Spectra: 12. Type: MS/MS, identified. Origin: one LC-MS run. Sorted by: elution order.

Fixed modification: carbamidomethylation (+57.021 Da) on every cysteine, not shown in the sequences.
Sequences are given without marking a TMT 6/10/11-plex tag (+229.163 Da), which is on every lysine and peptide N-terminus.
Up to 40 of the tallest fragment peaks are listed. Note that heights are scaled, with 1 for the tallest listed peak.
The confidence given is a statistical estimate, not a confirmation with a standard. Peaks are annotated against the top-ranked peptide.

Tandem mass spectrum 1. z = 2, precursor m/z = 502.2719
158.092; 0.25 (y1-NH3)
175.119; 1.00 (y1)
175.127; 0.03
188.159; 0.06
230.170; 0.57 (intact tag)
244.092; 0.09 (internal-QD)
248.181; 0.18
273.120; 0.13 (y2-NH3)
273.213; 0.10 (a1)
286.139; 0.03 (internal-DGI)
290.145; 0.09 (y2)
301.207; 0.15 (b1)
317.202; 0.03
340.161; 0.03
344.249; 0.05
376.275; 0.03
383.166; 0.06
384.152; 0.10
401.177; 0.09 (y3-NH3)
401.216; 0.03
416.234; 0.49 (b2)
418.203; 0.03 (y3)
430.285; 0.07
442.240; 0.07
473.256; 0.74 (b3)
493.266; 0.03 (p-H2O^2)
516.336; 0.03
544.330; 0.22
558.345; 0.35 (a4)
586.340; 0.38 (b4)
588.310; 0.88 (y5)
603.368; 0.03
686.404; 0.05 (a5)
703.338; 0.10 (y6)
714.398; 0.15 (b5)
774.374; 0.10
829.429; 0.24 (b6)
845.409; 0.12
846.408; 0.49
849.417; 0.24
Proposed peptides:
  ADGIQDR (99%)
Mass error: -0.5 ppm
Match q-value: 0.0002

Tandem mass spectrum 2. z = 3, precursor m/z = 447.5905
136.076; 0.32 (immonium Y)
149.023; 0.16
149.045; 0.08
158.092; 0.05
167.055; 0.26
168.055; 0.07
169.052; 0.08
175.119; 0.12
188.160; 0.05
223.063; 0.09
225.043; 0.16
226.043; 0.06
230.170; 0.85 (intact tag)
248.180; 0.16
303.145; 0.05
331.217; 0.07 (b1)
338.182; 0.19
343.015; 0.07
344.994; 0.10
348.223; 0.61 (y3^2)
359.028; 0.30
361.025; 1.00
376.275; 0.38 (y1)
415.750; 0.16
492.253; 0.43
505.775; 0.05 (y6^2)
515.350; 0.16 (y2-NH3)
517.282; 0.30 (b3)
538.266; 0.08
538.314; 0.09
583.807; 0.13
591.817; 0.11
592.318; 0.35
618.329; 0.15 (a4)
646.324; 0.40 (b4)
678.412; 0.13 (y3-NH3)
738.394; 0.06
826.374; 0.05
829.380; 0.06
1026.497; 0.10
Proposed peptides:
  TDAEYRK (90%)
Mass error: -0.4 ppm
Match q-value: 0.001

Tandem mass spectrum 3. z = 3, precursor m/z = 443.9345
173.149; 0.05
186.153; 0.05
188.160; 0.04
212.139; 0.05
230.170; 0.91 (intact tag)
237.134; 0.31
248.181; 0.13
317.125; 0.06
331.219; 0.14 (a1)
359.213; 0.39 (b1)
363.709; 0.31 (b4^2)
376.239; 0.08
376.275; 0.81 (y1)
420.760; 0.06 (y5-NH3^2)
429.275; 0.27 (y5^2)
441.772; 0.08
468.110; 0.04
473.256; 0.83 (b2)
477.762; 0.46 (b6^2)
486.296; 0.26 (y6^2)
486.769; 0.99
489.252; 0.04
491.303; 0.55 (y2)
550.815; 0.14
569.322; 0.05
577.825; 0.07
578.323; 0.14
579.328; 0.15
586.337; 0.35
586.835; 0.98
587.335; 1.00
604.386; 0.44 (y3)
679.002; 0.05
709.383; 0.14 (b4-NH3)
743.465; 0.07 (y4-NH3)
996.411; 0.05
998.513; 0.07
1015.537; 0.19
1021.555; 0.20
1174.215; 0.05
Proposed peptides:
  ENPRLDK (98%)
Mass error: -0.1 ppm
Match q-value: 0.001

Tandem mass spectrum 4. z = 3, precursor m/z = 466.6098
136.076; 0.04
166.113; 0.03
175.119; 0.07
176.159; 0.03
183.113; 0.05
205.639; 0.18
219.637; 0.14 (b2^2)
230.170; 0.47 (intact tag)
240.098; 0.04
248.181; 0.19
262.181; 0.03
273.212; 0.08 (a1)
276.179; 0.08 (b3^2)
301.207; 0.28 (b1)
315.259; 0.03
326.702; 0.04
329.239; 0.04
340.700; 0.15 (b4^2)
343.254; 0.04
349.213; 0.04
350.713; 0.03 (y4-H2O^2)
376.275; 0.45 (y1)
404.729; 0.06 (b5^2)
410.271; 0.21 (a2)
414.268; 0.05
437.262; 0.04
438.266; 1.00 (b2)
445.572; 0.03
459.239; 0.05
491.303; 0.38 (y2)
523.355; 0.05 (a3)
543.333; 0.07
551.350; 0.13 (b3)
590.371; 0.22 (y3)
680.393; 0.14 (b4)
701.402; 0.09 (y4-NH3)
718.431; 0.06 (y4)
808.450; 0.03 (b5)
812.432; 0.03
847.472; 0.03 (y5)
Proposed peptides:
  AHLEQVDK (99%)
Mass error: -0.3 ppm
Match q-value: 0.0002

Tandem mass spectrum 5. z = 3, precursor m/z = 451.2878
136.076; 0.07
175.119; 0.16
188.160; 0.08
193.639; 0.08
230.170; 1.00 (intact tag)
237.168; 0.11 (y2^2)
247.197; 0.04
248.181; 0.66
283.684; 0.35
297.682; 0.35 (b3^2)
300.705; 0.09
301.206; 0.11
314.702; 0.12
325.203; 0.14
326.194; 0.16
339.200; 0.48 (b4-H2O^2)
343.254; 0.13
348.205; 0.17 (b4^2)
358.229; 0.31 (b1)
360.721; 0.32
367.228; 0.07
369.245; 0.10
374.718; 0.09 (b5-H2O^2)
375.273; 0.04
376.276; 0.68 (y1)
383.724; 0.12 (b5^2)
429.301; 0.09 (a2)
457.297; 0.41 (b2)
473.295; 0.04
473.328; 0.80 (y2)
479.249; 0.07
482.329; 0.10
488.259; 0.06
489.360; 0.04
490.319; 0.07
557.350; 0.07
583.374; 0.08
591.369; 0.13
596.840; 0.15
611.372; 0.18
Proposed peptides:
  QVHTALPK (99%)
Mass error: +2.0 ppm
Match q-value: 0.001

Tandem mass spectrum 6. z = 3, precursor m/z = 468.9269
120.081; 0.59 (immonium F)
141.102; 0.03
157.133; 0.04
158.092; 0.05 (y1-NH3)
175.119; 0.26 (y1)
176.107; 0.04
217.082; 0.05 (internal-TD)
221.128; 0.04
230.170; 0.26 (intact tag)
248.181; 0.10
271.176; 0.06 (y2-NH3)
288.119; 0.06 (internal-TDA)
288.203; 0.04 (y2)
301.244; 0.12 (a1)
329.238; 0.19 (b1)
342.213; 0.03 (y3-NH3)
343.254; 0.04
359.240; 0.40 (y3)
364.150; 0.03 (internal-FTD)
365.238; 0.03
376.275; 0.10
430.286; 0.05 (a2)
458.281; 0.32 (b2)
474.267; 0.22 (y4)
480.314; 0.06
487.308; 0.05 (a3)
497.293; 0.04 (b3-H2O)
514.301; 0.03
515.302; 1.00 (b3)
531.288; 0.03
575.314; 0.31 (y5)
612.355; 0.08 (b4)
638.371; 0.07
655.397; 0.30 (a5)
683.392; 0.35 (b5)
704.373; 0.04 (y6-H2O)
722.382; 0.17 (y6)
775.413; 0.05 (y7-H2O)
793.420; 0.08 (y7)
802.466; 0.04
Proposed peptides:
  VEGPAFTDAIR (99%)
Mass error: -1.6 ppm
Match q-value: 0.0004

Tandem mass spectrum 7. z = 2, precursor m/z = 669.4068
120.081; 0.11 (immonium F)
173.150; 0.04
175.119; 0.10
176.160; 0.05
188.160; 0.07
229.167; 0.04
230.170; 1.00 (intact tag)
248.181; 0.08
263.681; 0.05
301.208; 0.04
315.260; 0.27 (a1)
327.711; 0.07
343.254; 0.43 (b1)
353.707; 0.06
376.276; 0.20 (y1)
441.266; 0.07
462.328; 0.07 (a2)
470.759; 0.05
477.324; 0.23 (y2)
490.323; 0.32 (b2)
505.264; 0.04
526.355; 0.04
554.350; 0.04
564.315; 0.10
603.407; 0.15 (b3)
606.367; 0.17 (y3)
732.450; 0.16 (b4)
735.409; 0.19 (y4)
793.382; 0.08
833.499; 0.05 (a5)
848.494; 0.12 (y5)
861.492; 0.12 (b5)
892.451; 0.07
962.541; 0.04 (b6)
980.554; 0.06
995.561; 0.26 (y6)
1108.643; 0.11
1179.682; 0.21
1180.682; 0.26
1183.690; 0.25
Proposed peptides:
  LFLEETK (99%)
Mass error: -1.3 ppm
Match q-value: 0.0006

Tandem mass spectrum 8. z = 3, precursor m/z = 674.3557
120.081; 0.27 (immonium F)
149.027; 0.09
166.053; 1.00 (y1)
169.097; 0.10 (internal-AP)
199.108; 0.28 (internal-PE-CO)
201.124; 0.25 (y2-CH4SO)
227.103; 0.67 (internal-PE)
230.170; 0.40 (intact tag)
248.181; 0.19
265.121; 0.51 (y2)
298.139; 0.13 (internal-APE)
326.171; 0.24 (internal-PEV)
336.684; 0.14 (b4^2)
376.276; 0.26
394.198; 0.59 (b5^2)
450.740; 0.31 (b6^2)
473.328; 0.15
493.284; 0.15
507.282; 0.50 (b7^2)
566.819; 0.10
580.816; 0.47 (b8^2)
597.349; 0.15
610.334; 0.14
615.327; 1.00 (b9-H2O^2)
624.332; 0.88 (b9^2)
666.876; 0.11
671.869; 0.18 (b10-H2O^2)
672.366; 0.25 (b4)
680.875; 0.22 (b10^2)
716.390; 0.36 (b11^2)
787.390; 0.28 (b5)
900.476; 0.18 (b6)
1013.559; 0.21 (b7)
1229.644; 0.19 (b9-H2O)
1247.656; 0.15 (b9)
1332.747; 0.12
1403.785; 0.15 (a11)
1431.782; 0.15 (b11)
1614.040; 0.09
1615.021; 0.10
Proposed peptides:
  RGNDDLLFSIAPEVVM(ox) (99%)
Mass error: -2.4 ppm
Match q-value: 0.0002

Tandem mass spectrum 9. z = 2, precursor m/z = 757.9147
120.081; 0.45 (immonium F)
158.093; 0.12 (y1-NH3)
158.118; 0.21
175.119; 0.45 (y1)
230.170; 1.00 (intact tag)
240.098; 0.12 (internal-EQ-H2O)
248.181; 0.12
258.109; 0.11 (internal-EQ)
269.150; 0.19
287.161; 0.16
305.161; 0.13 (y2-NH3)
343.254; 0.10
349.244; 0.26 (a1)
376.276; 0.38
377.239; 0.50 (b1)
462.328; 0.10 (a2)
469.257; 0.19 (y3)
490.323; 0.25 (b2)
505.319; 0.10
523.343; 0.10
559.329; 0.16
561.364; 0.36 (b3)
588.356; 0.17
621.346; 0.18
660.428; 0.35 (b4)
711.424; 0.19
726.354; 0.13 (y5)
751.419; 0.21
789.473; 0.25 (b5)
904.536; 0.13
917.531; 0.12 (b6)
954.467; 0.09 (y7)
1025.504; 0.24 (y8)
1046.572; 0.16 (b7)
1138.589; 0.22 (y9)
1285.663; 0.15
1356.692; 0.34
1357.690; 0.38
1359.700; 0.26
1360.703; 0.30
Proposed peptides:
  FIAVEQEFFR (99%)
Mass error: +1.1 ppm
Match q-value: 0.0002

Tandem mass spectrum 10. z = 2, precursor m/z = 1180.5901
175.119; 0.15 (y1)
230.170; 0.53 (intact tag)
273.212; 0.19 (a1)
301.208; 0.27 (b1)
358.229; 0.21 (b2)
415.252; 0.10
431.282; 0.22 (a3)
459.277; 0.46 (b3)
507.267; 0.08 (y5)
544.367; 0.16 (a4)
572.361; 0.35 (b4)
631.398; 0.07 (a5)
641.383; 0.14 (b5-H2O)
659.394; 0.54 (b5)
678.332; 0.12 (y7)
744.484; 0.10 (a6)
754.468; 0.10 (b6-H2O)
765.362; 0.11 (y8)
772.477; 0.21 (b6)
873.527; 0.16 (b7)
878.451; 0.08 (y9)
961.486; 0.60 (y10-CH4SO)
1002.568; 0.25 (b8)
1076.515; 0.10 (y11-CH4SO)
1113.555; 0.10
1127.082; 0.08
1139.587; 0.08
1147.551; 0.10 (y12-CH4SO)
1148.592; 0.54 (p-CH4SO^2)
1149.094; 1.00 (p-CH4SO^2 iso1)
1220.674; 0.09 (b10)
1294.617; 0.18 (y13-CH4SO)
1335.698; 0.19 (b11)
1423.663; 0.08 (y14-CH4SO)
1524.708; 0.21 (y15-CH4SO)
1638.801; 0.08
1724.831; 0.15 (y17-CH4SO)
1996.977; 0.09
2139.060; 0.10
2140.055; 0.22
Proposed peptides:
  AGTLSITEFADM(ox)LSGNAGGFR (99%)
Mass error: -1.0 ppm
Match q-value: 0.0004

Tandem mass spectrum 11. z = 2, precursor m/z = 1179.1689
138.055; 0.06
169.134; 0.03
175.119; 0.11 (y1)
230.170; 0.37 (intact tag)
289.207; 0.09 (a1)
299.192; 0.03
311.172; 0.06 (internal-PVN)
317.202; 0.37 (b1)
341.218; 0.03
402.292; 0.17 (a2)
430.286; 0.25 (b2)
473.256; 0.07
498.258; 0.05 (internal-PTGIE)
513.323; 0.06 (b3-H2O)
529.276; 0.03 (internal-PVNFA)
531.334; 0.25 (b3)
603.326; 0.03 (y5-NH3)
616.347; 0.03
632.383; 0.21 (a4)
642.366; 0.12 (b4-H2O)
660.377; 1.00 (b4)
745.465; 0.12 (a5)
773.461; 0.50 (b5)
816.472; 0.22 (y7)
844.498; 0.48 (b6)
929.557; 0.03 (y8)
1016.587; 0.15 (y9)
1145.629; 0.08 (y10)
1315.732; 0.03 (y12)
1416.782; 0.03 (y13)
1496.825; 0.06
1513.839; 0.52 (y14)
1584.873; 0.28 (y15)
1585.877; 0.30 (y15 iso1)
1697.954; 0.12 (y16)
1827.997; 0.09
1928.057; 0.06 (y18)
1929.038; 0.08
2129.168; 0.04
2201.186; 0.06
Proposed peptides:
  SITEIAPTGIESLPVNFALR (99%)
Mass error: +1.2 ppm
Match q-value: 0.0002

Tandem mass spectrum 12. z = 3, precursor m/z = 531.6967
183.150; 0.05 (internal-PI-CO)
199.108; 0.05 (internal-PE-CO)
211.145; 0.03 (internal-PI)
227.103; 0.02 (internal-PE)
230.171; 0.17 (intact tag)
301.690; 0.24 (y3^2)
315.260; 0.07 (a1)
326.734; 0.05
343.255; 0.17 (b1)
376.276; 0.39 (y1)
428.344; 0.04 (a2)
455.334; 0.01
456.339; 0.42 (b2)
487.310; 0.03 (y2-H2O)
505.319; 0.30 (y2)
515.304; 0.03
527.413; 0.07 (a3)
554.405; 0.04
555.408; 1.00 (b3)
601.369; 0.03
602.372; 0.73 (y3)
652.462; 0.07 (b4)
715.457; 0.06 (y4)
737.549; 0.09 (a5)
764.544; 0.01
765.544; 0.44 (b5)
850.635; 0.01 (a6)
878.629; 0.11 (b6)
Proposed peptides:
  LLVPILLPEK (99%)
Mass error: +0.0 ppm
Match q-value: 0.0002

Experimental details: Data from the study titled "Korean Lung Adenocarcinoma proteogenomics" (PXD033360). Species sampled: Homo sapiens. Sample details: material: lung tissue; clinical group: never-smoker lung adenocarcinoma without EGFR or ALK alteration; extract: tryptic peptides, high-pH reversed-phase fraction, global proteome; fraction: 9. Digestion of the proteins employed trypsin. Mass spectrometer Q Exactive, fragmentation HCD.